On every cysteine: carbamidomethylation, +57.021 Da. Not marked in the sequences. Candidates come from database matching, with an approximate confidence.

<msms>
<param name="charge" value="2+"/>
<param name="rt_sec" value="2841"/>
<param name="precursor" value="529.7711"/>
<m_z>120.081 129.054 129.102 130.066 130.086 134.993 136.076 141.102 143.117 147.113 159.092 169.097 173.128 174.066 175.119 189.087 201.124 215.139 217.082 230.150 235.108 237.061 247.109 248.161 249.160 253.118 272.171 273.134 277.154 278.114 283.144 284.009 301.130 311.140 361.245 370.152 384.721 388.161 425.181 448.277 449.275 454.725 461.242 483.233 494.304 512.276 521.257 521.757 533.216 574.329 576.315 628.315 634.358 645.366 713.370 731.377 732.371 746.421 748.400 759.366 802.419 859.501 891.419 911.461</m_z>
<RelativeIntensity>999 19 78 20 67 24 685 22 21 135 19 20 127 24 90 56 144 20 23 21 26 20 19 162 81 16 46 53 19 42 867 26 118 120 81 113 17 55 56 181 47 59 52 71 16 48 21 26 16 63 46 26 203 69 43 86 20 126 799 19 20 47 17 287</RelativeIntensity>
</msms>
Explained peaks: Imm-F (120.081) | a2 (283.144) | y6 (748.400) | Imm-Y (136.076) | y7 (911.461) | y5 (634.358) | y4 (448.277) | y2 (248.161) | SI internal (201.124) | y1 (147.113) | SI-CO internal (173.128) | b2 (311.140) | NW internal (301.130) | NWS-H2O internal (370.152) | y6-NH3 (731.377) | y3 (361.245) | y1-H2O (129.102) | y1-NH3 (130.086) | b3 (425.181) | NWS internal (388.161) | NW-CO internal (273.134) | YN internal (278.114) | p-NH3^2 M+1 (521.757) | y2-H2O (230.150) | p-NH3^2 (521.257) | IT internal (215.139) | Imm-W (159.092)
Proposed peptides:
1. FYNWSITK (prob. 99%)
Modified residues: none; Molecular formula: C52H71N11O13; Monoisotopic mass: 1057.5233 Da; Precursor error: +4.1 ppm; Backbone bonds with an ion: 7 of 7; From protein: Solute carrier family 22 member 16 (SLC22A16, Q86VW1); Protein positions: 350-357; Precursor neutral mass: 1057.528 Da; Order taken from the database: none

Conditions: Source organism: Homo sapiens. How were the ions fragmented? By HCD.